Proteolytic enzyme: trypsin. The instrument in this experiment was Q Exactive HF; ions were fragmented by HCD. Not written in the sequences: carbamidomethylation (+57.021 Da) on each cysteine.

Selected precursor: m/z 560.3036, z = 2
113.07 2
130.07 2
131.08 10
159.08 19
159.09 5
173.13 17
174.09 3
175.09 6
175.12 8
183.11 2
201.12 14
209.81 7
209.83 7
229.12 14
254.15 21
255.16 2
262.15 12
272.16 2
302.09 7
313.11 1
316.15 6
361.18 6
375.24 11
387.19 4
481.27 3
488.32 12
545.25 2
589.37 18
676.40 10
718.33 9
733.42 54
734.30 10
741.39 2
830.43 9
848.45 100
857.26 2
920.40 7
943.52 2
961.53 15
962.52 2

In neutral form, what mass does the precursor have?
The value is 1118.593 Da, the product of (m/z − 1.00728) and 2.

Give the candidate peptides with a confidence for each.
ASIDGSTIISR
ID confidence: 99%

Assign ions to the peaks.
131.08 (a2), 159.08 (b2), 173.13 (internal-SI-CO), 175.12 (y1), 183.11 (internal-SI-H2O), 201.12 (internal-SI), 229.12 (internal-ID), 254.15 (b3-H2O), 262.15 (y2), 272.16 (b3), 316.15 (internal-SID), 375.24 (y3), 387.19 (b4), 481.27 (y9(2+)), 488.32 (y4), 589.37 (y5), 676.40 (y6), 733.42 (y7), 830.43 (y8-H2O), 848.45 (y8), 943.52 (y9-H2O), 961.53 (y9)